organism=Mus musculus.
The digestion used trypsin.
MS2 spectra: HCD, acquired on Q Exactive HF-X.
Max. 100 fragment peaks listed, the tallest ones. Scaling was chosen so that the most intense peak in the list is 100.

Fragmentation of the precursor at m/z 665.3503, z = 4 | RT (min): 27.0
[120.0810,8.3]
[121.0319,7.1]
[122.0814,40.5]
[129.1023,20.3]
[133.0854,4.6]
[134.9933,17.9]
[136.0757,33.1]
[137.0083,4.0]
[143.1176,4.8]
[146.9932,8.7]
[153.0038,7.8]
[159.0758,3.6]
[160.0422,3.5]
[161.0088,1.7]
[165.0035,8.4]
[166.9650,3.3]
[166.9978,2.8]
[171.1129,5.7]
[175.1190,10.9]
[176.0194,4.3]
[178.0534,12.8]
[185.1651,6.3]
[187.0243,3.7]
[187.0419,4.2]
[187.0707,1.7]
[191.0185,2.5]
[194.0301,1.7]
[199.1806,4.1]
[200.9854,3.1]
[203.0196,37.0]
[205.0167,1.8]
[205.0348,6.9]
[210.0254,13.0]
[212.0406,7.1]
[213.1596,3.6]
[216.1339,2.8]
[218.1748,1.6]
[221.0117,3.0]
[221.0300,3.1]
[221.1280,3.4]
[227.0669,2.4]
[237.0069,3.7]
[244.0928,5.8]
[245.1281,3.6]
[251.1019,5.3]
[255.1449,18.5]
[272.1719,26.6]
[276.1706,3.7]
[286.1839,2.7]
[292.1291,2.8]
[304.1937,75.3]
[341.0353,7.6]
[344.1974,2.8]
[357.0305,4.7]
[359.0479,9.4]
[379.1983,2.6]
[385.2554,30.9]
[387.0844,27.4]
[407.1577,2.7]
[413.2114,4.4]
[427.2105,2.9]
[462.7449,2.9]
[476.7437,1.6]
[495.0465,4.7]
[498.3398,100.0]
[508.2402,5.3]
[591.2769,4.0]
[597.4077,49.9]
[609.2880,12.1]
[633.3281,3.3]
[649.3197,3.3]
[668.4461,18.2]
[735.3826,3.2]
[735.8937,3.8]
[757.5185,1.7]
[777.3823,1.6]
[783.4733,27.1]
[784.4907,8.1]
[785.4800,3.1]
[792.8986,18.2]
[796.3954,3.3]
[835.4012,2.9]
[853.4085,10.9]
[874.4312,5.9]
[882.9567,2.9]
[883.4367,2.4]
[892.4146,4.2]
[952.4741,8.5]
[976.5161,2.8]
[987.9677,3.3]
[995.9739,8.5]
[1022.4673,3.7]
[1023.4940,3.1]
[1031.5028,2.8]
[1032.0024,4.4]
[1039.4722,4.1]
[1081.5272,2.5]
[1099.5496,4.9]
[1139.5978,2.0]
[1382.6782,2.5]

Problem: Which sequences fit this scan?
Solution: YSKETPFVFKLEDYQDAVIIPR
Estimated confidence: very strong, 99%
Competing matches: none in contention

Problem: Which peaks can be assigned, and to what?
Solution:
175.1190	y1+
272.1719	y2+
385.2554	y3+
498.3398	y4+
597.4077	y5+
668.4461	y6+
783.4733	y7+
251.1019	b2+
379.1983	b3+
508.2402	b4+
609.2880	b5+
853.4085	b7+
427.2105	b7++
952.4741	b8+
476.7437	b8++
1099.5496	b9+
735.3826	b12++
792.8986	b13++
874.4312	b14++
995.9739	b16++
1031.5028	b17++
255.1449	y2-NH3+
591.2769	b5-H2O+
835.4012	b7-H2O+
1081.5272	b9-H2O+
143.1176	int. AV-CO
159.0758	int. DA-CO
171.1129	int. AV
185.1651	int. VI-CO
187.0707	int. DA
213.1596	int. VI
216.1339	int. SK
244.0928	int. QD
245.1281	int. PF
276.1706	int. FK
292.1291	int. YQ
344.1974	int. PFV
407.1577	int. DYQ
120.0810	imm(F)
136.0757	imm(Y)
1032.0024	b17++ M+1

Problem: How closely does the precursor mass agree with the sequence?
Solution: We calculate m/z 665.3508, so the error is -0.8 ppm.

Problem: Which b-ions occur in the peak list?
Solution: b2, b3, b4, b5, b7, b8, b9, b12, b13, b14, b16 and b17.

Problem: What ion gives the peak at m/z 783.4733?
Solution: It is y7+ at m/z 783.4733: the last 7 residues (DAVIIPR), charge 1+.

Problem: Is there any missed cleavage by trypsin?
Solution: 2 in total, after K3 and K10.